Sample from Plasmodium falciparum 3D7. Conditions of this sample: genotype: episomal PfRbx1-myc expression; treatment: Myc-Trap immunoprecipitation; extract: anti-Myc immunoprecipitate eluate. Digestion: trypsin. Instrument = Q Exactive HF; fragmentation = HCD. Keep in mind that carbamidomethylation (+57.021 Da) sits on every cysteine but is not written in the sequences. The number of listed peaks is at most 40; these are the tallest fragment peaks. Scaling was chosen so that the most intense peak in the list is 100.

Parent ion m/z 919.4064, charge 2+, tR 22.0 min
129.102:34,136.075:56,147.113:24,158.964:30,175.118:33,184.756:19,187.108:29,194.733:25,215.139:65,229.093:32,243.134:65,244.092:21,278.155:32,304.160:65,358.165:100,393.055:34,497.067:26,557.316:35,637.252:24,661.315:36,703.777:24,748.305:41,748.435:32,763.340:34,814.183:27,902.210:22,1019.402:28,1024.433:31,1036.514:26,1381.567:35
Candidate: IEDVNNENFNNEQMK, 99%
Modified residues: none
Monoisotopic mass: 1836.7948 Da
Bonds covered: 7 of 14
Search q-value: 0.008
Protein: Phosphatidylinositol transfer protein, putative (PF3D7_1351000, Q8IDI9)
Neutral mass: 1836.798 Da
Peak annotations: b(3) = 358.17, a(2) = 215.14, b(2) = 243.13, y(11) = 1381.57, y(1)-H2O = 129.10, y(6) = 763.34, y(2) = 278.16, y(8) = 1024.43, y(1) = 147.11